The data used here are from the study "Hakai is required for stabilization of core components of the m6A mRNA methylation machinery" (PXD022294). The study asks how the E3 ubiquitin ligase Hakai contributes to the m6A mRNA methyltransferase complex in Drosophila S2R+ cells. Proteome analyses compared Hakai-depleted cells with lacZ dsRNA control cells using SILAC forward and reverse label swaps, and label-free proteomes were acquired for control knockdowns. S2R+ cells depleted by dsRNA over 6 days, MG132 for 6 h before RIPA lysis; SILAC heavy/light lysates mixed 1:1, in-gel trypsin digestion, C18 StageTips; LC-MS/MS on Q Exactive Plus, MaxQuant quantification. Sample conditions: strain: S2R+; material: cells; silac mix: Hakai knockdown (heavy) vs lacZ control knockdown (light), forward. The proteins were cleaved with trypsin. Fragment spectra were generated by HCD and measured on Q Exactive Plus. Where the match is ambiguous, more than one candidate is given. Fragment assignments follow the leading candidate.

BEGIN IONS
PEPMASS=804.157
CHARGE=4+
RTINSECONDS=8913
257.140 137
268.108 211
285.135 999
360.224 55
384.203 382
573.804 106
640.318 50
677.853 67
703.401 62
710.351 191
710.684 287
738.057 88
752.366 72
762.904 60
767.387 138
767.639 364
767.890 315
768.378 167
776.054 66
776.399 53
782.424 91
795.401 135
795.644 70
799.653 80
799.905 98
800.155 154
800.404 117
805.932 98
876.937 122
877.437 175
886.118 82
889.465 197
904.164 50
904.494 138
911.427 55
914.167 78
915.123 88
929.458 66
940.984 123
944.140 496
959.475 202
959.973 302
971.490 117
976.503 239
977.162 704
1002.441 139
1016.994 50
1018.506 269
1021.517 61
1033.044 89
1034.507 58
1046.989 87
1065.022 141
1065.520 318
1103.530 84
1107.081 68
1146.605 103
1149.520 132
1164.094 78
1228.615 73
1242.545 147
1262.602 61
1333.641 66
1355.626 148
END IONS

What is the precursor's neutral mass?
Computed: 3212.599 Da. Method: (m/z − 1.00728) × 4.

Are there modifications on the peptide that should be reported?
No reportable modification.

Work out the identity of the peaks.
360.22 is y3 +NVK | 703.40 is y6 +TLE | 889.47 is y8 +GE | 1018.51 is y9 +E | 1146.61 is y10 +K | 573.80 is y10++ | 795.40 is y14++ | 876.94 is y15++ +Y | 940.98 is y16++ +K | 976.50 is y17++ +A | 1033.04 is y18++ +I | 738.06 is y19+++ +F | 1164.09 is y20++ +D | 776.40 is y20+++ | 1228.62 is y21++ +E | 886.12 is y23+++ +SL | 915.12 is y24+++ +S | 944.14 is y25+++ +S | 977.16 is y26+++ +V | 767.39 is y27++++ +H | 285.14 is b2 +FH | 384.20 is b3 +V | 1149.52 is b10 | 1262.60 is b11 +I | 1333.64 is b12 +A | 1034.51 is b18++ | 257.14 is a2 | 799.65 is p-H2O++++ | 799.91 is p-NH3++++ | 767.64 is y27++++ isotope | 767.89 is y27++++ 2nd isotope | 800.16 is p-NH3++++ isotope | 800.40 is p-NH3++++ 2nd isotope | 877.44 is y15++ isotope

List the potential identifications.
FHVSSSLEDFIAKYENSLKEGETLENVK
P(correct): 0.99